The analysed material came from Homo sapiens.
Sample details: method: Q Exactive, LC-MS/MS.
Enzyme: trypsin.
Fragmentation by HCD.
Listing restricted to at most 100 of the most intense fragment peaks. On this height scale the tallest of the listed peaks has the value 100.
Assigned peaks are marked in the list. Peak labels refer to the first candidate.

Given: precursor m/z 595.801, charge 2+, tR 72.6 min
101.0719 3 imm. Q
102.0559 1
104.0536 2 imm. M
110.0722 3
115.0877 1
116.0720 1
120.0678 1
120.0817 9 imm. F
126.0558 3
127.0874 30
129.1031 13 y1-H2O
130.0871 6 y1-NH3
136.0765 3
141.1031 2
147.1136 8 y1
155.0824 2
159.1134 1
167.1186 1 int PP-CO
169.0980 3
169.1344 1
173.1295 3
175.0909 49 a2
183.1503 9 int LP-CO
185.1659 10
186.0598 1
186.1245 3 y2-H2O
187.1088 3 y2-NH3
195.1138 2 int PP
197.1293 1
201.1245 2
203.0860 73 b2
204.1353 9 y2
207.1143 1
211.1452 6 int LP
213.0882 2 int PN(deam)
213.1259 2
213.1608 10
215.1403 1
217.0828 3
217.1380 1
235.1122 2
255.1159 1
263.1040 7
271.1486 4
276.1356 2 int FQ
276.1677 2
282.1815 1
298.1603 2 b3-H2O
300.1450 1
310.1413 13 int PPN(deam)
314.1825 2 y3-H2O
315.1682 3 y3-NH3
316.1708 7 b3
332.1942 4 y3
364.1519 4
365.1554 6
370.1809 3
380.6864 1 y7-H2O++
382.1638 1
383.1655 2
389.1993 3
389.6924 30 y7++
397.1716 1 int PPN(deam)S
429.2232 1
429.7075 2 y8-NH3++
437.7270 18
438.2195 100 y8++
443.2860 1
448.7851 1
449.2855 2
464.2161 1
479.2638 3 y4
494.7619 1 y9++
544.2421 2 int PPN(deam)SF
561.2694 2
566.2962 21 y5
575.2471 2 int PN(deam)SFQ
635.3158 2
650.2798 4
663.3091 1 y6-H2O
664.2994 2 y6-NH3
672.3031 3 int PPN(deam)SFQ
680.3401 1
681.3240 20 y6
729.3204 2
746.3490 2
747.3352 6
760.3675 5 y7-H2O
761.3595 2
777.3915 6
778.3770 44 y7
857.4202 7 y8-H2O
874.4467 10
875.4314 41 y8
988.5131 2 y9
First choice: AMLPPN(deam)SFQGK
P(correct): 99%
Alternative assignments: none close
Modifications: deamidation on N6; Protein: 2,4-dienoyl-CoA reductase [(3E)-enoyl-CoA-producing], mitochondrial (DECR1, Q16698); Observed mass: 1189.587 Da; Stretches of unproven order: A1-M2